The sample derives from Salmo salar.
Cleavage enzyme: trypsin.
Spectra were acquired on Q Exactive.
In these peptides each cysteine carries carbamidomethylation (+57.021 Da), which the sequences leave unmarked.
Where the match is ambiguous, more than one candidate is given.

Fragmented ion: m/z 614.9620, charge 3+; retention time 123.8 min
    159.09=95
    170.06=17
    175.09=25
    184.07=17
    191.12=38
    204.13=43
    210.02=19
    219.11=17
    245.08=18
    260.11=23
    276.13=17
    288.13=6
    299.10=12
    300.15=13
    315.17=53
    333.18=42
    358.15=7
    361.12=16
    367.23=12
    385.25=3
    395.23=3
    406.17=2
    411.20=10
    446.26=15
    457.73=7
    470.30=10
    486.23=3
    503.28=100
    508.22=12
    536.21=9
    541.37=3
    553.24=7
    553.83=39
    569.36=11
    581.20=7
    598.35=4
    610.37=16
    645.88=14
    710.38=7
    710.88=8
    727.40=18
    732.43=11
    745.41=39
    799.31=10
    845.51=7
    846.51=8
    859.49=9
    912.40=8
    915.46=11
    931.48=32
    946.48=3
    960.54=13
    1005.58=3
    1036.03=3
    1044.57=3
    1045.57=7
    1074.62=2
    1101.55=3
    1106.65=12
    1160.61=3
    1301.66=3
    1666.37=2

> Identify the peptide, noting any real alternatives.
#1 AFGYNMDIWEIGIEGK, near certain, 99%

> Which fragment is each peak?
ion	m/z
imm. W	159.09
a2	191.12
y2	204.13
b2	219.11
b3	276.13
EIG internal	300.15
y3-H2O	315.17
y3	333.18
NMD internal	361.12
y4	446.26
y8-NH3++	457.73
WEIG internal	486.23
y5	503.28
b5-NH3	536.21
b5	553.24
y7-H2O	727.40
y7	745.41
b7	799.31
b8	912.40
y8	931.48
y9	1044.57

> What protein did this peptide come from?
Apolipoprotein B-100 (LOC106571178, A0A1S3M854), residues 675 to 690.

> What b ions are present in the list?
b2, b3, b5, b7 and b8.